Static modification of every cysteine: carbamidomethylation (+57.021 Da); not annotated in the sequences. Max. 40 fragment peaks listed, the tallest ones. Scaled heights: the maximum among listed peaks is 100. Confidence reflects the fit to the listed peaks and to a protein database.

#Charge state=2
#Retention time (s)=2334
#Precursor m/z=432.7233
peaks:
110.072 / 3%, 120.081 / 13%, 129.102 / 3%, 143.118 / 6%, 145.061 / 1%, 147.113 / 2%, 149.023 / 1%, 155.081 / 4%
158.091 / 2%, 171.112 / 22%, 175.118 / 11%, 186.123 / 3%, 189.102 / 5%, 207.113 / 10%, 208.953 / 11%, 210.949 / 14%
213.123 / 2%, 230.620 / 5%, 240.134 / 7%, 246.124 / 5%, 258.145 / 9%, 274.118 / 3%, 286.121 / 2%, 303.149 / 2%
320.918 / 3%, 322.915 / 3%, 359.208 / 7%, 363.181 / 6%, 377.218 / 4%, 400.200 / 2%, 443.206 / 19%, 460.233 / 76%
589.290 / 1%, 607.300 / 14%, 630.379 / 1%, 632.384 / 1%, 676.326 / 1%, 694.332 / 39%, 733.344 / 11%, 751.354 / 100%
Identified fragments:
  175.118 y1 +R
  363.181 y3 +GM
  460.233 y4 +P
  230.620 y4 2+
  607.300 y5 +F
  694.332 y6 +S
  751.354 y7 +G
  171.112 b2 +IG
  258.145 b3 +S
  158.091 y1-NH3
  443.206 y4-NH3
  676.326 y6-H2O
  733.344 y7-H2O
  240.134 b3-H2O
  143.118 a2
  145.061 internal GS
  155.081 internal PG
  286.121 internal PGM
  120.081 Imm-F
Peptide: IGSFPGMR
ID confidence: 0.99
Not ruled out: nothing close
Precursor mass error: -0.4 ppm | Backbone bonds with an ion: 6 of 7 | Observed mass: 863.432 Da | Order taken from the database: G6-M7

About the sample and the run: Source species: Homo sapiens. The experiment used HCD for fragmentation.